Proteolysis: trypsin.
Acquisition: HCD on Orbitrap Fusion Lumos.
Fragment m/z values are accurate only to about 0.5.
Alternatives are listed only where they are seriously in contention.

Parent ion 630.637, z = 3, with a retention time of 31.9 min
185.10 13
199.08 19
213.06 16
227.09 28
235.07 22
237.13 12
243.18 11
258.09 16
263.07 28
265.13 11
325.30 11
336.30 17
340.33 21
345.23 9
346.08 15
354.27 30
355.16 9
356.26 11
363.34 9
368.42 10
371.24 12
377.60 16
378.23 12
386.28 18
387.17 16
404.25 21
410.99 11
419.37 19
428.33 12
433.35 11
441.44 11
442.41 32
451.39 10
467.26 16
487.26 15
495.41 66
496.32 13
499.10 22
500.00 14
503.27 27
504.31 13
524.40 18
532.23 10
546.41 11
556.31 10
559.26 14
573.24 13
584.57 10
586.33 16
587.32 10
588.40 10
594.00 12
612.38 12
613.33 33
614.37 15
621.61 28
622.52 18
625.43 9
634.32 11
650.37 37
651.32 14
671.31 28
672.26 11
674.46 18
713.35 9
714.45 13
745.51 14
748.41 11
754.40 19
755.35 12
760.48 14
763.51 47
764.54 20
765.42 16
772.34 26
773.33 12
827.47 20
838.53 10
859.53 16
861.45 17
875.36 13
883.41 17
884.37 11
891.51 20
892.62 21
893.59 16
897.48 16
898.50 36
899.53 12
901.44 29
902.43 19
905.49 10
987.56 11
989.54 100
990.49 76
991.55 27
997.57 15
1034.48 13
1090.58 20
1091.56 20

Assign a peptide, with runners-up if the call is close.
TDHLGM[Oxidation]TEPELFVQEK (99%)

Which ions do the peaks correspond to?
989.54 y8 | 990.49 y8 isotope | 495.41 y8++ | 763.51 y6 | 650.37 y5 | 442.41 b8-H2O++ | 354.27 b3 | 901.44 b8 | 671.31 b6 | 503.27 y4 | 772.34 b7 | 404.25 y3 | 764.54 y6 isotope | 199.08 b2-H2O | 902.43 b8 isotope | 386.28 y3-H2O | 467.26 b4 | 651.32 y5 isotope | 773.33 b7 isotope | 672.26 b6 isotope | 451.39 b8++ | 355.16 b3 isotope